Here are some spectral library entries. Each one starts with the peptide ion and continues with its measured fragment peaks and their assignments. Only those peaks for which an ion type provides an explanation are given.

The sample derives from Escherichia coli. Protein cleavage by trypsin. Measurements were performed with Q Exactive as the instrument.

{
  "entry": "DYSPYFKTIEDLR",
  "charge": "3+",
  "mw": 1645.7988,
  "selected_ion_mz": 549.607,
  "mz": [120.081,136.076,157.096,185.093,233.129,251.103,261.124,279.097,288.203,532.269,645.357,746.405,874.501,1021.562],
  "int": [24,40,13,8,7,100,9,10,64,8,9,14,10,11],
  "label": ["imm(F)","imm(Y)","internal SP-CO","internal SP","internal PY-CO","a2","internal PY","b2","y2","y4","y5","y6","y7","y8"]
}
Estimated probability: 0.99

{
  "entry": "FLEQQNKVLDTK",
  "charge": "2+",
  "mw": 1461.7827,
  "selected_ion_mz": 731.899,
  "mz": [120.081,129.102,130.086,147.113,230.150,233.165,248.160,261.161,363.187,390.203,476.268,528.794,592.810,601.819,817.467,945.536,1100.593,1184.626,1185.599,1202.635,1215.618],
  "int": [40,35,10,22,8,84,100,39,27,5,22,6,15,7,6,6,6,7,7,19,10],
  "label": ["imm(F)","y1-H2O","y1-NH3","y1","y2-H2O","a2","y2","b2","y3","b3","y4","y9-NH3++","y10-H2O++","y10++","y7","y8","b9","y10-H2O","y10-NH3","y10","b10"]
}
Estimated probability: 0.99